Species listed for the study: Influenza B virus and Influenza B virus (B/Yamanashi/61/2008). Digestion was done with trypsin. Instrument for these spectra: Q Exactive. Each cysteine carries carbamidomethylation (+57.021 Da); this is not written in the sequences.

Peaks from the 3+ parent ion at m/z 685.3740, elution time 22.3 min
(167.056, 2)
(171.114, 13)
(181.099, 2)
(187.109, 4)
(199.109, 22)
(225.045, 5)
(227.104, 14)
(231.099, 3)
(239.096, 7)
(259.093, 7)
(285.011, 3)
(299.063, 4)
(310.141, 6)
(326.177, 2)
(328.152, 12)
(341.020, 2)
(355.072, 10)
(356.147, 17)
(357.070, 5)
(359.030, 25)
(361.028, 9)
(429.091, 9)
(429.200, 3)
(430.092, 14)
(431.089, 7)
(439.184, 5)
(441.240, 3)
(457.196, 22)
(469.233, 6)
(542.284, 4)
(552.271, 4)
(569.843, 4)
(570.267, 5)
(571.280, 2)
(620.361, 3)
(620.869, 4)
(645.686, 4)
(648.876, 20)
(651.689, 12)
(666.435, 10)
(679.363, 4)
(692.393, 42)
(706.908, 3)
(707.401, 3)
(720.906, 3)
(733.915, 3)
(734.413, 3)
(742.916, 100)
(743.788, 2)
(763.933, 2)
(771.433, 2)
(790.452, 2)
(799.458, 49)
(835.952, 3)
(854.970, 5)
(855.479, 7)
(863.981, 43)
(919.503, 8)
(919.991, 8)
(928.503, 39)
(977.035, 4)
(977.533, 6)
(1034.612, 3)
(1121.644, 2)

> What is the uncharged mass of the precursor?
2053.100 Da; that is (m/z − 1.00728) times 3.

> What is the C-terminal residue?
Alanine (A).

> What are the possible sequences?
TPEEITSGTSGATRPIIRPA (near certain, 99%)

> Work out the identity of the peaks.
m/z 187.109: y2
m/z 666.435: y6
m/z 569.843: y11 2+
m/z 620.361: y12 2+
m/z 648.876: y13 2+
m/z 692.393: y14 2+
m/z 742.916: y15 2+
m/z 799.458: y16 2+
m/z 863.981: y17 2+
m/z 928.503: y18 2+
m/z 977.035: y19 2+
m/z 651.689: y19 3+
m/z 199.109: b2
m/z 328.152: b3
m/z 457.196: b4
m/z 1034.612: y10-NH3
m/z 1121.644: y11-NH3
m/z 733.915: y15-H2O 2+
m/z 790.452: y16-H2O 2+
m/z 854.970: y17-H2O 2+
m/z 919.503: y18-H2O 2+
m/z 919.991: y18-NH3 2+
m/z 181.099: b2-H2O
m/z 310.141: b3-H2O
m/z 439.184: b4-H2O
m/z 552.271: b5-H2O
m/z 171.114: a2
m/z 429.200: a4
m/z 679.363: precursor-H2O 3+
m/z 227.104: int(PE)
m/z 231.099: int(EE-CO)
m/z 259.093: int(EE)
m/z 356.147: int(PEE)
m/z 469.233: int(PEEI)
m/z 734.413: y15-H2O 2+ isotope
m/z 855.479: y17-H2O 2+ isotope
m/z 977.533: y19 2+ isotope